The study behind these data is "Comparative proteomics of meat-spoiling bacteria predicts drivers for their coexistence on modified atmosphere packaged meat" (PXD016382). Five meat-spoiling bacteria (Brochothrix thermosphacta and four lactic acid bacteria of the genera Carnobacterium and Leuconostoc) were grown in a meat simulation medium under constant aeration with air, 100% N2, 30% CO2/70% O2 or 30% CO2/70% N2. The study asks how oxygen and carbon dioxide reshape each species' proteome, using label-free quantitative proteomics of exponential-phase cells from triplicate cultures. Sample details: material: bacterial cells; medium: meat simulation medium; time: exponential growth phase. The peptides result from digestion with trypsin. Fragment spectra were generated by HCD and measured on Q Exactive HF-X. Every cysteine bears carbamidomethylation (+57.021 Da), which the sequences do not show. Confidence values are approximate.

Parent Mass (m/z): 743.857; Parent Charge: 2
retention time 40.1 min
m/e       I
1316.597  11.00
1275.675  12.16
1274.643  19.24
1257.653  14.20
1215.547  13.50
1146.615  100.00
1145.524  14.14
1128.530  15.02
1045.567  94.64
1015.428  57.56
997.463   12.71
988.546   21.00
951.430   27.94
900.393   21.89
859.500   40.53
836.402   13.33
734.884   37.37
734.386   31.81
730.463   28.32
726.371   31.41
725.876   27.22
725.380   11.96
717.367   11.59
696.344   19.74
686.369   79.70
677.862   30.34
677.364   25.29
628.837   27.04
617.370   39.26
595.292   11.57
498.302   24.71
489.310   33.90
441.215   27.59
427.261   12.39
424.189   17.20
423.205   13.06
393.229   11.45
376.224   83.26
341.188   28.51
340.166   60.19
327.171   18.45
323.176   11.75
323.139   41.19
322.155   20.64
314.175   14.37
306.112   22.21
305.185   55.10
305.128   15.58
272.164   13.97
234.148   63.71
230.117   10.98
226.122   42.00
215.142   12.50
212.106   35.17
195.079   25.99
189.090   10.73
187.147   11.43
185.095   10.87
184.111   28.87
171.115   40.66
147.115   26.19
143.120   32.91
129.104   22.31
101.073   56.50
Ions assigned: 393.229 [y3]; 595.292 [y5]; 696.344 [y6]; 900.393 [y8]; 1015.428 [y9]; 1215.547 [y11]; 1316.597 [y12]; 171.115 [b2]; 272.164 [b3]; 836.402 [y8-CH4SO]; 951.430 [y9-CH4SO]; 341.188 [b4-H2O]; 143.120 [a2]
Likeliest peptide: AVTSIDGM(ox)TSDFAR
Confidence: probable, 90%
Could also be: nothing close
Modified residues: oxidation on M8 | Chemical formula: C61H99N17O24S | Bonds covered: 7 of 13 | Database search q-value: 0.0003 | Protein match: GMP synthase [glutamine-hydrolyzing] (guaA, A0AAW9K3B7) | Location: 467-480 | Organism: Carnobacterium maltaromaticum | Measured neutral mass: 1485.699 Da